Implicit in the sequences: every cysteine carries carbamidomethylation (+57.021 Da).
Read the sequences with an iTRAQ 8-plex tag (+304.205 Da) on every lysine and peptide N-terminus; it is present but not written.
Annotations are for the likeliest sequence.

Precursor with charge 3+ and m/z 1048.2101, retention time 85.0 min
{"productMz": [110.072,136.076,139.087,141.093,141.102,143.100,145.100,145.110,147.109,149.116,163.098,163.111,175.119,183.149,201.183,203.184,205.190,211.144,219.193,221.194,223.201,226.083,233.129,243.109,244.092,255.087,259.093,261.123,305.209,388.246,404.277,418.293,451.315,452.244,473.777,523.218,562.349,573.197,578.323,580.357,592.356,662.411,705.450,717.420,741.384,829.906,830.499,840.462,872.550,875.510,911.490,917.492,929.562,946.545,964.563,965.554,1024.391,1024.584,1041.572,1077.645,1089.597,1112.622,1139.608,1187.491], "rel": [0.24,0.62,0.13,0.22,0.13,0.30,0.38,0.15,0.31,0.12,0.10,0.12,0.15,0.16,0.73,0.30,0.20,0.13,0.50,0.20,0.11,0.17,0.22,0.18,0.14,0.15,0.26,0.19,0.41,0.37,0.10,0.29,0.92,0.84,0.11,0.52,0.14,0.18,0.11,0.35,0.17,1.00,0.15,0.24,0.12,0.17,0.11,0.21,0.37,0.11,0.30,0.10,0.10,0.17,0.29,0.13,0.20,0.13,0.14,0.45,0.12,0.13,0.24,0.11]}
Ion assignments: 110.072 -> H immonium, 136.076 -> Y immonium, 305.209 -> intact tag, 451.315 -> y1, 452.244 -> b1, 562.349 -> y2-H2O, 573.197 -> PCAED internal, 580.357 -> y2, 717.420 -> y3, 830.499 -> y4, 929.562 -> y5, 1089.597 -> y6, 1187.491 -> b7
First choice: M(+15.99)PCAEDYLSVVLNQLCVLHEK (confidence 0.90)
Precursor error: -1.2 ppm | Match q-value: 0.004 | Species: Homo sapiens | Neutral mass: 3141.608 Da | Order taken from the database: P2-Y7, L8-L15

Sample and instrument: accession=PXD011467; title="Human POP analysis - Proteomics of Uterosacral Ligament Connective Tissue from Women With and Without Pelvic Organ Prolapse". The analysed material came from Homo sapiens. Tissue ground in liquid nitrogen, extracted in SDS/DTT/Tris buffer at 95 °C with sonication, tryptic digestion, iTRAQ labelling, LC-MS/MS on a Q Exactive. Sample details: material: uterosacral ligament connective tissue. The digestion used trypsin. Spectra were acquired on Q Exactive.